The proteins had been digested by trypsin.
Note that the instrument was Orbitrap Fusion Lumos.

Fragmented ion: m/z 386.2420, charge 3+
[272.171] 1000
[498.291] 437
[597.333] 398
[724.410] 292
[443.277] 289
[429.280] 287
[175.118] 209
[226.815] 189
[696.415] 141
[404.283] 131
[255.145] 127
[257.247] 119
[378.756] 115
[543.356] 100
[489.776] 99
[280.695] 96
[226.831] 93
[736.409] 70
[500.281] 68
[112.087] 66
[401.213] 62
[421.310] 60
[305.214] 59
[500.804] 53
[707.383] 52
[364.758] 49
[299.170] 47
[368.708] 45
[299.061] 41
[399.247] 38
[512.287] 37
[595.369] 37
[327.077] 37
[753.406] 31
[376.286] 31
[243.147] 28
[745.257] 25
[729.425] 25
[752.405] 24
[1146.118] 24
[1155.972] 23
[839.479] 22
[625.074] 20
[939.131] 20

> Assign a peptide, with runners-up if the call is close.
[+304.2071]-VRPVQ[+0.9840]PR
Probability: 99%

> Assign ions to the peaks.
112.087: immonium R-NH3
175.118: y1
255.145: y2-NH3
272.171: y2
280.695: b2++
299.170: y5++
305.214: intact tag
368.708: y6-NH3++
376.286: a1
378.756: b4++
401.213: y3
404.283: b1
443.277: b5++
500.281: y4
543.356: b2-NH3
597.333: y5
736.409: y6-NH3